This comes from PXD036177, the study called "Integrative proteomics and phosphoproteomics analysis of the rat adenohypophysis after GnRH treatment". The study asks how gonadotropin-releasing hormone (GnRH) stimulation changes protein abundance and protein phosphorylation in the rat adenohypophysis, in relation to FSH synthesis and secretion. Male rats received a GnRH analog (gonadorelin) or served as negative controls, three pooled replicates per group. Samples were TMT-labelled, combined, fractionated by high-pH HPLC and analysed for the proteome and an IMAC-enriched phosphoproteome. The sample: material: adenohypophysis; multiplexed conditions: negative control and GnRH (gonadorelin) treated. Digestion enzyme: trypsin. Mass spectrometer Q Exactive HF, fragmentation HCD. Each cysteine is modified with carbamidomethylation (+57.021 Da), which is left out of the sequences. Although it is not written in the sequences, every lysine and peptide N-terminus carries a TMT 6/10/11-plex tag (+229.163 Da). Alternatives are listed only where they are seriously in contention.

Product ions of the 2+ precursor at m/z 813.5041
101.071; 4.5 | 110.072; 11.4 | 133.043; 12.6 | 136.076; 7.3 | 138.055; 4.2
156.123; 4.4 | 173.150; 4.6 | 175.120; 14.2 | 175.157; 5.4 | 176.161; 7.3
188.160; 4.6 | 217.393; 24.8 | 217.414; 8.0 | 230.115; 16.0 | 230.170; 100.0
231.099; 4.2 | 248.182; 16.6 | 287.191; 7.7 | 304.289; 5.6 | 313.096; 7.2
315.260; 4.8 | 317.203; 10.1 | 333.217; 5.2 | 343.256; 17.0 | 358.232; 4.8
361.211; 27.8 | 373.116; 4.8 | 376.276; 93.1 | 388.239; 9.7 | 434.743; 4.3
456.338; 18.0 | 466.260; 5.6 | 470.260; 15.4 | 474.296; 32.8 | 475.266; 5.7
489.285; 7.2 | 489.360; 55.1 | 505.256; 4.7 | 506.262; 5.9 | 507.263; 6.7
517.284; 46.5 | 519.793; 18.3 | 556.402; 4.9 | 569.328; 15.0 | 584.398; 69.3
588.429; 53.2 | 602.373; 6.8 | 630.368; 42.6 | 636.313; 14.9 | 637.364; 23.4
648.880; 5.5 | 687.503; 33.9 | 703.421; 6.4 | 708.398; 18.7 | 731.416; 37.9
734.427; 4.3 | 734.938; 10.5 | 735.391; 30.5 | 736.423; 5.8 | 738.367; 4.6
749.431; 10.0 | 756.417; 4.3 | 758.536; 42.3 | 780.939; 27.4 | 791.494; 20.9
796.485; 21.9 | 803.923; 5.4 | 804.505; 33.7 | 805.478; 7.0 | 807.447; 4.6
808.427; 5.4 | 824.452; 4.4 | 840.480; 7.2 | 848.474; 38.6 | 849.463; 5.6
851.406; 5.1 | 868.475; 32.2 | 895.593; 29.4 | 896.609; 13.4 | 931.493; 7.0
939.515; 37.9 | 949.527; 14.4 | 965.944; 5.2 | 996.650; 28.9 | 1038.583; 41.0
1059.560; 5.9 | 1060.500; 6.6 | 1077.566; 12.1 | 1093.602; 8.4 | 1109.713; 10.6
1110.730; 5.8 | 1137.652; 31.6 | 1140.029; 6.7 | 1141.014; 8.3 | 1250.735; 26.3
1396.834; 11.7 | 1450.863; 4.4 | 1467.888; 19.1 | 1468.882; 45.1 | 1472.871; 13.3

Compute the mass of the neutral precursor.
M = (m/z − 1.00728) × 2 = 1624.994 Da.

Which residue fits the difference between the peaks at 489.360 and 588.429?
Peak-to-peak difference 99.069; matches valine (V), residue mass 99.068.

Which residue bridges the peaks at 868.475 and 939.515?
The interval measures 71.040 and matches alanine (A), residue mass 71.037.

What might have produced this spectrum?
1. GTEITHAVVIK (0.99)

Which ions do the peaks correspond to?
- 110.072: immonium H
- 230.170: intact tag
- 231.099: int. TE
- 287.191: b1
- 376.276: y1
- 388.239: b2
- 434.743: b6^2
- 470.260: b7^2
- 489.285: a3
- 489.360: y2
- 517.284: b3
- 519.793: b8^2
- 569.328: b9^2
- 588.429: y3
- 602.373: a4
- 630.368: b4
- 687.503: y4
- 703.421: a5
- 731.416: b5
- 758.536: y5
- 804.505: prec-18^2
- 840.480: a6
- 868.475: b6
- 895.593: y6
- 939.515: b7
- 996.650: y7
- 1038.583: b8
- 1137.652: b9
- 1250.735: b10

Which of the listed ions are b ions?
b1, b2, b3, b4, b5, b6, b7, b8, b9 and b10.